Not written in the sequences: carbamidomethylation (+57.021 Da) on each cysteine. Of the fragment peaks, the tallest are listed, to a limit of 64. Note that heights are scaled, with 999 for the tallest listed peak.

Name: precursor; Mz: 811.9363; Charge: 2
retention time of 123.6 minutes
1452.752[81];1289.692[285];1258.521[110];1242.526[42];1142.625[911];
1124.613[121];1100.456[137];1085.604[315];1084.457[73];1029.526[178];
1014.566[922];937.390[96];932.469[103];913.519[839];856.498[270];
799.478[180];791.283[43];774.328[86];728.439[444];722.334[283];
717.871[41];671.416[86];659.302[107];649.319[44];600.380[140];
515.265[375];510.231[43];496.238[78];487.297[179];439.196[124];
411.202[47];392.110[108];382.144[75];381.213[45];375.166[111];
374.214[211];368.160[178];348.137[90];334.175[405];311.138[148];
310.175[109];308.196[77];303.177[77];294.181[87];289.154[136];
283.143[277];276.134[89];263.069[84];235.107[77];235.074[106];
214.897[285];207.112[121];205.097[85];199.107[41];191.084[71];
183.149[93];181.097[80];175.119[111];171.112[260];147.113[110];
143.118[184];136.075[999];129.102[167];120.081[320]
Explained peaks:
y1	175.119
y2	303.177
y3	374.214
y4	487.297
y5	600.380
y6	671.416
y7	728.439
y8	799.478
y9	856.498
y10	913.519
y11	1014.566
y12	1085.604
y13	1142.625
y14	1289.692
y15	1452.752
b2	171.112
b3	334.175
y13-H2O	1124.613
y15-H2O 2+	717.871
a2	143.118
int FG	205.097
int FGA	276.134
int YF-CO	283.143
int YF	311.138
int YFG	368.160
int YFGA	439.196
Imm-F	120.081
Imm-Y	136.075
Putative peptide: AVYFGATGGAGALLAQR
Certainty: near certain
Elemental formula: C73H115N21O21
Theoretical neutral mass: 1621.8576 Da
Precursor mass error: +0.3 ppm
Bond coverage: 15 of 16
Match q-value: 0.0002
Protein: C-terminal fumarate hydratase, class I (NAMH_1232, B9L5I7)
Location: 119-135
Observed mass: 1621.858 Da

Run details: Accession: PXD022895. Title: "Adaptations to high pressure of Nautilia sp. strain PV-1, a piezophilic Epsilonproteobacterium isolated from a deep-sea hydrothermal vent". Taxonomy: Nautilia sp. PV-1. Digested with trypsin. Instrument used: Q Exactive HF.